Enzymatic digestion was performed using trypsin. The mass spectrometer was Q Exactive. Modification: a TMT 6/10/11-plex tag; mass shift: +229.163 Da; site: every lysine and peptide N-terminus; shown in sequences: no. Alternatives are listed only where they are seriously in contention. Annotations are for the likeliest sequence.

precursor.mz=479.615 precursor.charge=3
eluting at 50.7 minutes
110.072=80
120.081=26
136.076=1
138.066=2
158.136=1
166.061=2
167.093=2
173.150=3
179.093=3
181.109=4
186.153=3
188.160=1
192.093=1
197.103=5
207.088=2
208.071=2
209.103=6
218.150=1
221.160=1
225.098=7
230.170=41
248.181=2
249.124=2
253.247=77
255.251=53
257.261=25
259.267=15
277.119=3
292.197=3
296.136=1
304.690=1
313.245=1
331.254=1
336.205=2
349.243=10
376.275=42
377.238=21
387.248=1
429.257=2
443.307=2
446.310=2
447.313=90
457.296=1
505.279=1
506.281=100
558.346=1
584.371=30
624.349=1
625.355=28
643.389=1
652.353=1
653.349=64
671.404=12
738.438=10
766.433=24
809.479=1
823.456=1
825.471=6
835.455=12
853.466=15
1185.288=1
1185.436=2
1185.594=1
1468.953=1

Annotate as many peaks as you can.
376.275 y1, 447.313 y2, 584.371 y3, 671.404 y4, 336.205 y4++, 377.238 b1, 506.281 b2, 653.349 b3, 766.433 b4, 853.466 b5, 835.455 b5-H2O, 349.243 a1, 625.355 a3, 738.438 a4, 825.471 a5, 181.109 internal-HA-CO, 197.103 internal-SH-CO, 207.088 internal-SH-H2O, 209.103 internal-HA, 225.098 internal-SH, 249.124 internal-EF-CO, 277.119 internal-EF, 296.136 internal-SHA, 110.072 imm. H, 120.081 imm. F, 230.170 whole tag

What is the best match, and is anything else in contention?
{"FEFLSHAK": "99%"}

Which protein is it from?
26S proteasome non-ATPase regulatory subunit 1 homolog (KIW84_070205, A0A9D4ZTB4, Pisum sativum), residues 815 to 822.

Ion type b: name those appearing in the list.
b1, b2, b3, b4 and b5.

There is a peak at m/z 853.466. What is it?
The ion b5 accounts for m/z 853.466: the first 5 residues (FEFLS), charge 1+.